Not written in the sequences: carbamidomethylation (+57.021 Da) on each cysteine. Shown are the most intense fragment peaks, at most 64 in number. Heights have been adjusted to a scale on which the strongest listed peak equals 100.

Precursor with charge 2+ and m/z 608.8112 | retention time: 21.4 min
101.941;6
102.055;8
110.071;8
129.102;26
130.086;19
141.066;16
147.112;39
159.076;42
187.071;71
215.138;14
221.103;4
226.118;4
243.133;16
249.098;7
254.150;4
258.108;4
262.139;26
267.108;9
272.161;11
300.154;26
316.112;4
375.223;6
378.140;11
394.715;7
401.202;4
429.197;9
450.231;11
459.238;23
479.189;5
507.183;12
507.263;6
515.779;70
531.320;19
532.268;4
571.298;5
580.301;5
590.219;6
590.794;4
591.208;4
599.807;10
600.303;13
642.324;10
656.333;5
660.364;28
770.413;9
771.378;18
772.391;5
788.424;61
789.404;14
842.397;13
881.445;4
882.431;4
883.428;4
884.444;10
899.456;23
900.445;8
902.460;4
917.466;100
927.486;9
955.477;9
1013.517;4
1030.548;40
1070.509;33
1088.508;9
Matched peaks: 147.112 -> y1 +K | 262.139 -> y2 +D | 375.223 -> y3 +L | 531.320 -> y4 +R | 660.364 -> y5 +E | 788.424 -> y6 +Q | 394.715 -> y6²⁺ | 917.466 -> y7 +E | 459.238 -> y7²⁺ | 1030.548 -> y8 +I | 515.779 -> y8²⁺ | 580.301 -> y9²⁺ +E | 187.071 -> b2 +GE | 300.154 -> b3 +I | 429.197 -> b4 +E | 842.397 -> b7 +QER | 955.477 -> b8 +L | 1070.509 -> b9 +D | 129.102 -> y1-H2O | 130.086 -> y1-NH3 | 770.413 -> y6-H2O | 899.456 -> y7-H2O | 900.445 -> y7-NH3 | 450.231 -> y7-H2O²⁺ | 1013.517 -> y8-NH3 | 507.263 -> y8-NH3²⁺ | 571.298 -> y9-H2O²⁺ | 159.076 -> a2 | 272.161 -> a3 | 401.202 -> a4 | 927.486 -> a8 | 599.807 -> precursor-H2O²⁺ | 215.138 -> EI-CO internal | 243.133 -> EI internal | 258.108 -> EQ internal | 102.055 -> imm. E | 600.303 -> precursor-H2O²⁺ 13C
Best hit: GEIEQERLDK (50%) / GEIEQERIDK (50%)
Leucine and isoleucine cannot be told apart here.
Precursor neutral mass: 1215.608 Da

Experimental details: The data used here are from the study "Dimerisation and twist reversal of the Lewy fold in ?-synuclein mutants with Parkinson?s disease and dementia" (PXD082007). Origin (species): Homo sapiens. The sample: material: brain; extract: sarkosyl-insoluble fraction; clinical group: Parkinson's disease; method: label-free LC-MS/MS, Q Exactive Plus. The digestion used trypsin. Fragmentation method: HCD.